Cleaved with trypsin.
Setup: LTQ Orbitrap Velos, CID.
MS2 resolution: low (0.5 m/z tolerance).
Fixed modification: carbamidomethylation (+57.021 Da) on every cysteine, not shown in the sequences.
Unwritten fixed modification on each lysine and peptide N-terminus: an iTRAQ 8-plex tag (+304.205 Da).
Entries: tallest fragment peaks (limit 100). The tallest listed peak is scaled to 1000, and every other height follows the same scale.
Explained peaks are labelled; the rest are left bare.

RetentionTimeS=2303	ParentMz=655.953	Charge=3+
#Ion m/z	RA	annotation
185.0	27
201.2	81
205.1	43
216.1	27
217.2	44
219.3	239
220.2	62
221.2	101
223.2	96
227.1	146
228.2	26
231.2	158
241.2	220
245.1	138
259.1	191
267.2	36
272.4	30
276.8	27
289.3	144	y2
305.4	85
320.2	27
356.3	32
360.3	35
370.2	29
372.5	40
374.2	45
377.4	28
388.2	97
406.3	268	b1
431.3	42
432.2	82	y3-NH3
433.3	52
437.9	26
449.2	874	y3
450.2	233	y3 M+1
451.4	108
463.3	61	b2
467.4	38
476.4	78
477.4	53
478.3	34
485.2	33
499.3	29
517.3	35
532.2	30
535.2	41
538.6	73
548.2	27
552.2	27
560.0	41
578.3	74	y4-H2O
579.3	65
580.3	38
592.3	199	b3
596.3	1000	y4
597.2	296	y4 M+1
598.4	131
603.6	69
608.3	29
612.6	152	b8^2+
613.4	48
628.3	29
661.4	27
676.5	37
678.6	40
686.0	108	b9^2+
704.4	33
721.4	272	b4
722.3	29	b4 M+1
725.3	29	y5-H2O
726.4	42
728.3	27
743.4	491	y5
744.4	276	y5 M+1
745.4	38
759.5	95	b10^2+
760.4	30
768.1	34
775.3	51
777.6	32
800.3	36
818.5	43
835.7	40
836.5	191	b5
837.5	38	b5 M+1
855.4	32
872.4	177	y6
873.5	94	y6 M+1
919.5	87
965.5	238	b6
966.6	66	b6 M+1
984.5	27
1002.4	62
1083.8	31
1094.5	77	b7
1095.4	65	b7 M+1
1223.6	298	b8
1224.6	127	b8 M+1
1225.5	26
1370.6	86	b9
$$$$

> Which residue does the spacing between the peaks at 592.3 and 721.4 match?
The spacing comes out at 129.1. That corresponds to glutamate (E), residue mass 129.0.

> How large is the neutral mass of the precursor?
M = (m/z − 1.00728) × 3 = 1964.837 Da.

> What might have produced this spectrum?
TGEEDEEEFFCNR
Conf.: confident, 99%
Other possibilities: none

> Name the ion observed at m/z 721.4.
It is b4 at m/z 721.4: the first 4 residues (TGEE), charge 1+.